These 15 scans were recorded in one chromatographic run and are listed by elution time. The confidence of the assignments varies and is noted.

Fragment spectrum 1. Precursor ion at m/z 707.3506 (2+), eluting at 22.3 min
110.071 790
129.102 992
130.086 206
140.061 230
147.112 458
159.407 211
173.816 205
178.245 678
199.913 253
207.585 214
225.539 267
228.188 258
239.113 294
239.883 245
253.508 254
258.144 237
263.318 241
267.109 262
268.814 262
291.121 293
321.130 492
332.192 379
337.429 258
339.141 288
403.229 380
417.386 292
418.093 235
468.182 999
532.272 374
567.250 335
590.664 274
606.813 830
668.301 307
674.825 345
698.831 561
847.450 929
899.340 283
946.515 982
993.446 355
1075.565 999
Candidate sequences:
1) NSHEVTLTEAGQK (almost certain)
Formula: C58H96N18O23
Assigned peaks:
147.112,y1
332.192,y3
403.229,y4
532.272,y5
847.450,y8
946.515,y9
1075.565,y10
606.813,y11++
339.141,b3
468.182,b4
567.250,b5
668.301,b6
129.102,y1-H2O
130.086,y1-NH3
258.144,y2-NH3
321.130,b3-H2O
698.831,prec-NH3++
239.113,int. HE-CO
267.109,int. HE
110.071,H immonium

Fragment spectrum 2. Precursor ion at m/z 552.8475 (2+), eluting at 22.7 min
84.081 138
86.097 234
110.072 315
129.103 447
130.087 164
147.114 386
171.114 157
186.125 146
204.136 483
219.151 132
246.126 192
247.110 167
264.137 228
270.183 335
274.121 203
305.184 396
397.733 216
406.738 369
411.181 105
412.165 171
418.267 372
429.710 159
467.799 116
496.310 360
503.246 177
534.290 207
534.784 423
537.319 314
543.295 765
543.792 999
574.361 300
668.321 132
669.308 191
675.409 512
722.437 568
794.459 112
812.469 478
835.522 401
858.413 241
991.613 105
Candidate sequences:
1) IGVLGKPHGVK (almost certain)
Formula: C51H89N15O12
Assigned peaks:
147.114,y1
537.319,y5
722.437,y7
835.522,y8
418.267,y8++
467.799,y9++
991.613,y10
496.310,y10++
171.114,b2
270.183,b3
129.103,y1-H2O
130.087,y1-NH3
84.081,K-NH3 immonium
86.097,L/I immonium
110.072,H immonium
Another precursor seems to contribute: QYHTGVLTGK [z=2] - y2 204.136, y3 305.184, y6 574.361, y7 675.409, y8 812.469

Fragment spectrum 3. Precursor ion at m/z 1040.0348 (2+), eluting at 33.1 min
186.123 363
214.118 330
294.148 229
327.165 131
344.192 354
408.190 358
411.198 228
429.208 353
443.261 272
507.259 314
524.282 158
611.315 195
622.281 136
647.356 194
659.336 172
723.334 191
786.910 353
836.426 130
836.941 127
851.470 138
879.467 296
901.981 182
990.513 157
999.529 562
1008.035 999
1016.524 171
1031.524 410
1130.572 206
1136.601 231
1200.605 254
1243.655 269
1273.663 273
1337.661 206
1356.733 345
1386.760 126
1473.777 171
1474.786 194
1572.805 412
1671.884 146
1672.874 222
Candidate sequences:
1) NVNTLSLHHNLLTDVNM(ox)K (almost certain)
Formula: C88H147N27O29S
Assigned peaks:
294.148,y2
408.190,y3
507.259,y4
622.281,y5
723.334,y6
836.426,y7
1200.605,y10
1337.661,y11
214.118,b2
429.208,b4
879.467,b8
1016.524,b9
1130.572,b10
1243.655,b11
1356.733,b12
1572.805,b14
786.910,b14++
1671.884,b15
344.192,y3-CH4SO
443.261,y4-CH4SO
659.336,y6-CH4SO
1136.601,y10-CH4SO
1273.663,y11-CH4SO
1473.777,y13-CH4SO
411.198,b4-H2O
524.282,b5-H2O
611.315,b6-H2O
186.123,a2
851.470,a8
1008.035,prec-CH4SO++
1031.524,prec-NH3++
1474.786,y13-CH4SO M+1
1672.874,b15 M+1

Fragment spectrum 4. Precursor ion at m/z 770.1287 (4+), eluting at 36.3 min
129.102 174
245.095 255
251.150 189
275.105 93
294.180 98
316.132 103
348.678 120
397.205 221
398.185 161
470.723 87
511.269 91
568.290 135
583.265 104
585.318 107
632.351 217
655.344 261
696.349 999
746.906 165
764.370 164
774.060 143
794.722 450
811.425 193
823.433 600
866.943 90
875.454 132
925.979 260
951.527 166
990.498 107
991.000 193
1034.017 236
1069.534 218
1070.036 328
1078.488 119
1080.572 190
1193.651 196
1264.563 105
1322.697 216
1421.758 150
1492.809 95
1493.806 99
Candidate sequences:
1) IHM(ox)LGQPM(ox)ASETQEAVELEKPAPYTFK (almost certain)
Formula: C136H213N33O44S2
Assigned peaks:
294.180,y2
655.344,y5
823.433,y7
951.527,y8
1080.572,y9
1193.651,y10
1322.697,y11
1421.758,y12
1492.809,y13
746.906,y13++
811.425,y14++
875.454,y15++
925.979,y16++
990.498,y17++
1034.017,y18++
1069.534,y19++
794.722,y21+++
251.150,b2
398.185,b3
511.269,b4
568.290,b5
696.349,b6
348.678,b6++
397.205,b7++
470.723,b8++
129.102,y1-H2O
866.943,y15-NH3++
632.351,b6-CH4SO
245.095,int. PM(ox)
316.132,int. PM(ox)A
991.000,y17++ M+1
1070.036,y19++ M+1
1493.806,y13 M+1

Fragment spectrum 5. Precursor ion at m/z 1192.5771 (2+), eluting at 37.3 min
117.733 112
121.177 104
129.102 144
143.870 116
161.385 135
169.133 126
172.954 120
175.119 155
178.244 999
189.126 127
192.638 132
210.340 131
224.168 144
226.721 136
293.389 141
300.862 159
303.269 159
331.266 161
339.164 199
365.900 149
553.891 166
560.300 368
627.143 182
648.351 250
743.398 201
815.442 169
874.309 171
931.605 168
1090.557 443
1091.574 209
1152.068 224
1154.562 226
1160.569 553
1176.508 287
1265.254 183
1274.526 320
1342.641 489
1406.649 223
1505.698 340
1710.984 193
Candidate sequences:
1) KVTMQNLYHDGGFSNIGM(ox)SLR (about even)
Assigned peaks:
175.119,y1
1154.562,y11
1406.649,y13
815.442,b7
1090.557,y11-CH4SO
1342.641,y13-CH4SO

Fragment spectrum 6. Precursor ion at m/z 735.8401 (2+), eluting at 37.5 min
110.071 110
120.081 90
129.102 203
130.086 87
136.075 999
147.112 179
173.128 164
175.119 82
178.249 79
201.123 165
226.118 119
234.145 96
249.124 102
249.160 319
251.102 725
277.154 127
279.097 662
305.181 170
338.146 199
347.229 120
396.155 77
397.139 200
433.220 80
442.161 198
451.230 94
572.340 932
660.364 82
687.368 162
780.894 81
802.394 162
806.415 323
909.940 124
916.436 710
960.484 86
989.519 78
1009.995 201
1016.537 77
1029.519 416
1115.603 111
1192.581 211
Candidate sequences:
1) DYYLNDDPQTVK (almost certain)
Formula: C65H95N15O24
Assigned peaks:
147.112,y1
347.229,y3
572.340,y5
687.368,y6
802.394,y7
916.436,y8
1029.519,y9
1192.581,y10
279.097,b2
442.161,b3
129.102,y1-H2O
130.086,y1-NH3
251.102,a2
173.128,int. TV-CO
201.123,int. TV
226.118,int. PQ
249.160,int. YL-CO
277.154,int. YL
136.075,Y immonium

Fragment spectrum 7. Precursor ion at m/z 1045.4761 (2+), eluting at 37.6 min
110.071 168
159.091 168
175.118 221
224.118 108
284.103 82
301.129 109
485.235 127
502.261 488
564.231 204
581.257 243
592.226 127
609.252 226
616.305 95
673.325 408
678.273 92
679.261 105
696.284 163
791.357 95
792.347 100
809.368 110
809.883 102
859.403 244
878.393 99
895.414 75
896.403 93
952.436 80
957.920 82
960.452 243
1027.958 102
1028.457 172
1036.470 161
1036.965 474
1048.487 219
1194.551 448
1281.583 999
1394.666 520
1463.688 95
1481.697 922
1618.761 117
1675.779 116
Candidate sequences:
1) WNNGHSLSFSTWGNPTER (almost certain)
Formula: C92H128N28O29
Assigned peaks:
175.118,y1
502.261,y4
616.305,y5
673.325,y6
859.403,y7
960.452,y8
1194.551,y10
1281.583,y11
1394.666,y12
1481.697,y13
1618.761,y14
809.883,y14++
1675.779,y15
895.414,y16++
952.436,y17++
301.129,b2
609.252,b5
696.284,b6
809.368,b7
896.403,b8
485.235,y4-NH3
1463.688,y13-H2O
284.103,b2-NH3
592.226,b5-NH3
678.273,b6-H2O
679.261,b6-NH3
791.357,b7-H2O
792.347,b7-NH3
878.393,b8-H2O
581.257,a5
1036.470,prec-H2O++
1036.965,prec-NH3++
110.071,H immonium
159.091,W immonium

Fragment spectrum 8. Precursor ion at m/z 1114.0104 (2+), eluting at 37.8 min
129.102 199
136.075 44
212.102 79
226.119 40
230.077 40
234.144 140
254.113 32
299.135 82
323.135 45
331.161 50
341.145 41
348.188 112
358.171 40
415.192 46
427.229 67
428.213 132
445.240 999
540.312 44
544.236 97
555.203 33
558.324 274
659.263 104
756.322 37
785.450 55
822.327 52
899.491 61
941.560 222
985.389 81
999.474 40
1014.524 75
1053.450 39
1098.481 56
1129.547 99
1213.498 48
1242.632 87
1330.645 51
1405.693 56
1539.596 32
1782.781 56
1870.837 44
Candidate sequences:
1) NDKGEDYYLDDNGGILPNSK (almost certain)
Formula: C95H143N25O37
Assigned peaks:
234.144,y2
348.188,y3
445.240,y4
558.324,y5
785.450,y8
899.491,y9
1014.524,y10
1129.547,y11
1242.632,y12
1405.693,y13
999.474,y18++
230.077,b2
358.171,b3
415.192,b4
544.236,b5
659.263,b6
822.327,b7
985.389,b8
1098.481,b9
1213.498,b10
1782.781,b16
129.102,y1-H2O
331.161,y3-NH3
427.229,y4-H2O
428.213,y4-NH3
540.312,y5-H2O
341.145,b3-NH3
1539.596,b14-NH3
212.102,int. PN
299.135,int. PNS
136.075,Y immonium

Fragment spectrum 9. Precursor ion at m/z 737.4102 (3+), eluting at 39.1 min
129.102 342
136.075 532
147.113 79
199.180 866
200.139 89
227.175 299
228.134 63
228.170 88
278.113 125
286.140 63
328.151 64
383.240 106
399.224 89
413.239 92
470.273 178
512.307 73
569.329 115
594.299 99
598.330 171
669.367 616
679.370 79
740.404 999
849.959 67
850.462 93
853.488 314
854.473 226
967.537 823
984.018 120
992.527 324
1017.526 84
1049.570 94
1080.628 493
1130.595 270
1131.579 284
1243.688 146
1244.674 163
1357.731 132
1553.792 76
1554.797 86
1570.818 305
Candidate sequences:
1) IIGEVKPTEIYNLAAQSHVK (almost certain)
Formula: C100H164N26O30
Assigned peaks:
147.113,y1
383.240,y3
470.273,y4
598.330,y5
669.367,y6
740.404,y7
853.488,y8
1130.595,y10
1570.818,y14
849.959,y15++
992.527,y18++
227.175,b2
413.239,b4
512.307,b5
967.537,b9
1080.628,b10
1243.688,b11
1357.731,b12
679.370,b12++
129.102,y1-H2O
228.170,y2-H2O
1553.792,y14-NH3
984.018,y18-NH3++
199.180,a2
200.139,int. NL-CO
228.134,int. NL
278.113,int. YN
286.140,int. GEV
328.151,int. PTE
399.224,int. IGEV
136.075,Y immonium
850.462,y15++ M+1
1554.797,y14-NH3 M+1

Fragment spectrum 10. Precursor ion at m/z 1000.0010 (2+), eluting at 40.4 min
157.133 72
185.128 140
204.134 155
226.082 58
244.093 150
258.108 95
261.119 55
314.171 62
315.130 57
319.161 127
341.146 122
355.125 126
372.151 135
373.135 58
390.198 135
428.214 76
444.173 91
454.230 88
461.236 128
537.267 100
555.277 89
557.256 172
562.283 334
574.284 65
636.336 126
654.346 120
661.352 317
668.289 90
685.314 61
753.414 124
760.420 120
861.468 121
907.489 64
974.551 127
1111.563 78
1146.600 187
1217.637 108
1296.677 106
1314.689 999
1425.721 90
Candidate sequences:
1) LAENDQPAGDLTVITAADGK (highly likely)
Formula: C84H139N23O33
Assigned peaks:
204.134,y2
319.161,y3
390.198,y4
461.236,y5
562.283,y6
185.128,b2
314.171,b3
428.214,b4
157.133,a2
244.093,int. AGD
258.108,int. AAD
315.130,int. AEN
341.146,int. DQP
454.230,int. PAGDL
555.277,int. PAGDLT

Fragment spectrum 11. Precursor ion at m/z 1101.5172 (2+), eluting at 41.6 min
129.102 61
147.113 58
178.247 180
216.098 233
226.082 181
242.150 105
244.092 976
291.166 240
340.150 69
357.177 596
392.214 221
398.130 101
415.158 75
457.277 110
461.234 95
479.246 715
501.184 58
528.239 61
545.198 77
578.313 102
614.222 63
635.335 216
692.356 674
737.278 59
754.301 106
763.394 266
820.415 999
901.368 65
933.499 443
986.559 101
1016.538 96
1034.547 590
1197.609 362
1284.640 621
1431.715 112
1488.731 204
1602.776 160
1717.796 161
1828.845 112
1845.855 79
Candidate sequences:
1) NEIQDNGFSYTLGAGGVSTGSK (almost certain)
Formula: C93H144N26O36
Assigned peaks:
147.113,y1
291.166,y3
392.214,y4
479.246,y5
578.313,y6
635.335,y7
692.356,y8
763.394,y9
820.415,y10
933.499,y11
1034.547,y12
1197.609,y13
1284.640,y14
1431.715,y15
1488.731,y16
1602.776,y17
1717.796,y18
1845.855,y19
244.092,b2
357.177,b3
129.102,y1-H2O
461.234,y5-H2O
1016.538,y12-H2O
1828.845,y19-NH3
226.082,b2-H2O
340.150,b3-NH3
754.301,b7-NH3
901.368,b8-NH3
216.098,a2
242.150,int. IQ
415.158,int. QDNG

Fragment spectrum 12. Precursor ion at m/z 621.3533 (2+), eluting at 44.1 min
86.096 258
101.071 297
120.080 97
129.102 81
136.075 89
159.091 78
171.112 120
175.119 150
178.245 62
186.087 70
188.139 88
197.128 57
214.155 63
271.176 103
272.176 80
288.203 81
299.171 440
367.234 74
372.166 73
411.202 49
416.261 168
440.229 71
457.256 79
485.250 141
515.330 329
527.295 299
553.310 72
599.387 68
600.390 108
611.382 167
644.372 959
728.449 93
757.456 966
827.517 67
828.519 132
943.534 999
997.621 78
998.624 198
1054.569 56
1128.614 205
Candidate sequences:
1) LGQWIEVQIR (almost certain)
Formula: C57H92N16O15
Assigned peaks:
175.119,y1
288.203,y2
416.261,y3
515.330,y4
644.372,y5
757.456,y6
943.534,y7
1128.614,y9
171.112,b2
299.171,b3
485.250,b4
1054.569,y8-NH3
527.295,y8-H2O++
271.176,a3
457.256,a4
186.087,int. GQ
372.166,int. GQW
86.096,L/I immonium
101.071,Q immonium
159.091,W immonium

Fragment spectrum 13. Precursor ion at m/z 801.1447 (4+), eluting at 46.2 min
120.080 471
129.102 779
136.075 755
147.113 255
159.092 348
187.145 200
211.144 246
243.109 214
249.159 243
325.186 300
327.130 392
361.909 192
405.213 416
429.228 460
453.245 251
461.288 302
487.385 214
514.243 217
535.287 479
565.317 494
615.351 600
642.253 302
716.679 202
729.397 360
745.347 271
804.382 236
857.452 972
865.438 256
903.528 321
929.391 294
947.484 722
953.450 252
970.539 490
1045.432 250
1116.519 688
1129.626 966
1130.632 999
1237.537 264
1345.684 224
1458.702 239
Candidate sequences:
1) KEFPINQIPNDWEGM(ox)DAAPESLEIWKK (highly likely)
Formula: C145H217N35O45S
Assigned peaks:
147.113,y1
461.288,y3
903.528,y7
1129.626,y9
565.317,y9++
953.450,y16++
1116.519,y19++
405.213,b3
615.351,b5
729.397,b6
857.452,b7
429.228,b7++
970.539,b8
129.102,y1-H2O
211.144,int. PI
243.109,int. NQ
325.186,int. PIN
327.130,int. PND
453.245,int. PINQ
642.253,int. PNDWE
120.080,F immonium
159.092,W immonium
1130.632,y9 M+1

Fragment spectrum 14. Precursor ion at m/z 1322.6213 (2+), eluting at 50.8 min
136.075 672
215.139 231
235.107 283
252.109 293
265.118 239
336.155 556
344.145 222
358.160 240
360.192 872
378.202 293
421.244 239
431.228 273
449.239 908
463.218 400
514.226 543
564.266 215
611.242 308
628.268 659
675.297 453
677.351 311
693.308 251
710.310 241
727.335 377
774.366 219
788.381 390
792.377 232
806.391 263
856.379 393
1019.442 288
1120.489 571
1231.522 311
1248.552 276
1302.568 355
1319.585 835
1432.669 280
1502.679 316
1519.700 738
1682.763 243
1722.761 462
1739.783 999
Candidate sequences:
1) GEIYYRLGLC(cam)YM(ox)FGSEWEKAR (about even)
Assigned peaks:
710.310,y11++
463.218,b4
1682.763,b13
1739.783,b14
1722.761,b14-NH3
136.075,Y immonium

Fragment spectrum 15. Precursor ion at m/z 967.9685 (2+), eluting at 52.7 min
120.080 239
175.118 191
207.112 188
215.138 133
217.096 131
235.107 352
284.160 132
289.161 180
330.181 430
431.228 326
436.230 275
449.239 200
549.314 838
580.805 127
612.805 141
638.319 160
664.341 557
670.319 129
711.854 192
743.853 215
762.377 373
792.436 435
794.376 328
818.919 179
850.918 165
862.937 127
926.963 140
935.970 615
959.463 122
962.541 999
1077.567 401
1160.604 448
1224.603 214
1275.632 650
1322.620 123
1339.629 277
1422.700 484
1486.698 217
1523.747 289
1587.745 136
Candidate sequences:
1) FSLTFDM(ox)DGLKDLFNR (almost certain)
Formula: C87H131N21O27S
Assigned peaks:
175.118,y1
289.161,y2
436.230,y3
549.314,y4
664.341,y5
792.436,y6
962.541,y8
1077.567,y9
1224.603,y10
612.805,y10++
1339.629,y11
670.319,y11++
1486.698,y12
743.853,y12++
1587.745,y13
794.376,y13++
850.918,y14++
235.107,b2
449.239,b4
1160.604,y10-CH4SO
580.805,y10-CH4SO++
1275.632,y11-CH4SO
638.319,y11-CH4SO++
1422.700,y12-CH4SO
711.854,y12-CH4SO++
1523.747,y13-CH4SO
762.377,y13-CH4SO++
818.919,y14-CH4SO++
217.096,b2-H2O
330.181,b3-H2O
431.228,b4-H2O
1322.620,b12-CH4SO
207.112,a2
935.970,prec-CH4SO++
959.463,prec-NH3++
215.138,int. LT
120.080,F immonium

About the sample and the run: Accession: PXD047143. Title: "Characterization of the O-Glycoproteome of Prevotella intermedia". The sample was taken from Prevotella intermedia ATCC 25611 = DSM 20706. Sample conditions: strain: ATCC 25611. Proteins were digested with trypsin. MS/MS acquired on Orbitrap Fusion Lumos.